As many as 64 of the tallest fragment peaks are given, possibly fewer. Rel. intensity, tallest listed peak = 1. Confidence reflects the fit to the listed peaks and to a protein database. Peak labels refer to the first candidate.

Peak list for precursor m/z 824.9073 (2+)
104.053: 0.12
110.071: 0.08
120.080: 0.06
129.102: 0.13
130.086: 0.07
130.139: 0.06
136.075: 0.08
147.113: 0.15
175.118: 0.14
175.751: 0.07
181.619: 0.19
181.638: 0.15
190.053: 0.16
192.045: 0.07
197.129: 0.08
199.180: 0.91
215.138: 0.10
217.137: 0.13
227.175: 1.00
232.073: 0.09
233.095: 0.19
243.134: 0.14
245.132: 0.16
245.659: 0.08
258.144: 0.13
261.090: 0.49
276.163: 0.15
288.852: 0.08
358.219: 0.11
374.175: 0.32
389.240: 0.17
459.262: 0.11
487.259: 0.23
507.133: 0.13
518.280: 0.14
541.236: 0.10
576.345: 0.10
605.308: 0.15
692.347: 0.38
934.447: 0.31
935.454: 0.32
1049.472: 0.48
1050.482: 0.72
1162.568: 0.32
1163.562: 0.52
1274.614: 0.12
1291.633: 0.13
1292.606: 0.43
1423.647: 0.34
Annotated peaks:
| m/z | ion |
|---|---|
| 104.053 | imm M |
| 129.102 | y1-H2O |
| 130.086 | y1-NH3 |
| 147.113 | y1 |
| 199.180 | a2 |
| 215.138 | int EI-CO |
| 217.137 | int LM-CO |
| 227.175 | b2 |
| 233.095 | int ME-CO |
| 243.134 | int EI |
| 245.132 | int LM |
| 258.144 | y2-H2O |
| 261.090 | int ME |
| 358.219 | b3 |
| 374.175 | int LME |
| 389.240 | y3 |
| 459.262 | a4 |
| 487.259 | b4 |
| 518.280 | y4 |
| 605.308 | y5 |
| 692.347 | y6 |
| 934.447 | y8 |
| 935.454 | y8 13C |
| 1049.472 | y9 |
| 1162.568 | y10 |
Candidate: LLMEIDNQSSEIEK (confident, 99%)
Molecular formula: C69H117N17O27S
Explained intensity: 62%
Bond coverage: 10 of 13
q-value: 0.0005
Neutral mass: 1647.800 Da
Order not fixed by the main ion series: N7-Q8, I12-E13

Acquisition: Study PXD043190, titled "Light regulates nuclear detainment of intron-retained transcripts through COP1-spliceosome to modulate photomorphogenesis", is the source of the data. Origin (species): Arabidopsis thaliana. Recorded for this sample: genotype: DCS3 overexpression (HA tag); treatment: immunoprecipitation bait DCS3 (HA tag). The protease used was trypsin. Setup: Orbitrap Fusion, HCD.